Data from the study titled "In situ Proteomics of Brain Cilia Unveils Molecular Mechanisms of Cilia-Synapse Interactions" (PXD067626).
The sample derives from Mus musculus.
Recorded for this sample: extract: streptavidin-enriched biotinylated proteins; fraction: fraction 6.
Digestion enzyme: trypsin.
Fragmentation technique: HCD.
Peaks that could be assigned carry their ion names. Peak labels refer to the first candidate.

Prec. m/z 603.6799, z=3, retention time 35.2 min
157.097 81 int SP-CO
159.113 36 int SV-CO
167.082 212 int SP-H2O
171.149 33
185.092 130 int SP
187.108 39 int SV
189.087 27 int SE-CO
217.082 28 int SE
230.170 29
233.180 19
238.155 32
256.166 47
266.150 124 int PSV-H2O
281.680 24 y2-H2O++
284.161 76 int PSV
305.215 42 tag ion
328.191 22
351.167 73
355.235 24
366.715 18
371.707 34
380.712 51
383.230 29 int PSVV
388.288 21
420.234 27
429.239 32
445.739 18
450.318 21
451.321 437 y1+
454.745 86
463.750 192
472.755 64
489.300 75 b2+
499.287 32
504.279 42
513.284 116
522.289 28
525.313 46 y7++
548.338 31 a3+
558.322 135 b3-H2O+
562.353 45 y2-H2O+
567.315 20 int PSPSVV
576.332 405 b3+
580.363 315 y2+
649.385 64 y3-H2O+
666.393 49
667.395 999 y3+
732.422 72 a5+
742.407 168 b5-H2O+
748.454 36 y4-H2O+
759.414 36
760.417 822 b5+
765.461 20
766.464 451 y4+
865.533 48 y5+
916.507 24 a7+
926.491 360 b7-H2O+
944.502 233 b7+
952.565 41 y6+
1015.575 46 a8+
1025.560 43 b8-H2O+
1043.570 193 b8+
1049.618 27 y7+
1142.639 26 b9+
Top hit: (tmtpro)-PSSPSPSVVSEK(tmtpro) (0.99)
Modifications: a TMTpro tag on the N-terminus and a TMTpro tag on K12; Chemical formula: C67[13C]14H135N15[15N]4O26; Error: +0.1 ppm; Intensity explained: 84%; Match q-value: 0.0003; Organism: Mus musculus; Observed mass: 1808.018 Da; Order not shown by the fragments: P1-S2, P4-S5